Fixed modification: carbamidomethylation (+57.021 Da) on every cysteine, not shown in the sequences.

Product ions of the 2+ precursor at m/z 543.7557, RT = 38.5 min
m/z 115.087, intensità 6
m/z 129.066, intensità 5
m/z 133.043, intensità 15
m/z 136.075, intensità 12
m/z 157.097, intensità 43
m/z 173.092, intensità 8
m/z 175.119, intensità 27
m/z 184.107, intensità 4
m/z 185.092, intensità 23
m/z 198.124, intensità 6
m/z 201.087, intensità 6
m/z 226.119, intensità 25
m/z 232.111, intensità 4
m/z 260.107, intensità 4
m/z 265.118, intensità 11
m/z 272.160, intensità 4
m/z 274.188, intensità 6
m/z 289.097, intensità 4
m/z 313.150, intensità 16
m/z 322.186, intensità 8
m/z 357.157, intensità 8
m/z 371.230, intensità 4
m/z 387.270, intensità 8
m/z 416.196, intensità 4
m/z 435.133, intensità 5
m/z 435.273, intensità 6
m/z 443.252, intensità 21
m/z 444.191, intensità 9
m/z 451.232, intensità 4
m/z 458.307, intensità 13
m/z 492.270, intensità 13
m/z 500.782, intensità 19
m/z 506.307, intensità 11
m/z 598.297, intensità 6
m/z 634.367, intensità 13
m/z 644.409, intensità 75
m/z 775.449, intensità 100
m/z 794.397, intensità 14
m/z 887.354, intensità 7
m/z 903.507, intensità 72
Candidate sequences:
  EYCQAIFR (prob. 99%)
Calculated monoisotopic mass: 1085.4964 Da | Precursor error: +0.4 ppm | Bond coverage: 6 of 7 | From protein: Reversion-inducing cysteine-rich protein with Kazal motifs (RECK, O95980) | Position in protein: 163-170 | Organism: Homo sapiens | Observed mass: 1085.497 Da | Residues the ladder does not order: E1-Y2
Interpreted peaks: 133.043: immonium C(cam) | 136.075: immonium Y | 175.119: y(1) | 265.118: a(2) | 322.186: y(2) | 435.133: b(3)-H2O | 435.273: y(3) | 506.307: y(4) | 634.367: y(5) | 794.397: y(6)
Further peaks fit a co-eluting peptide: SPQMVSAIVR/2 at m/z 544.30, with 185.092: b(2) | 274.188: y(2) | 313.150: b(3) | 387.270: y(3) | 444.191: b(4) | 458.307: y(4) | 644.409: y(6) | 775.449: y(7) | 903.507: y(8)

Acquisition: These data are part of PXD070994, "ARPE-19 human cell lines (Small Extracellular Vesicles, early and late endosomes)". The sample was taken from Homo sapiens. Conditions of this sample: strain: ARPE-19; material: late endosomes; genotype: wild type. Digestion protease: trypsin. The peptides were measured on Q Exactive HF.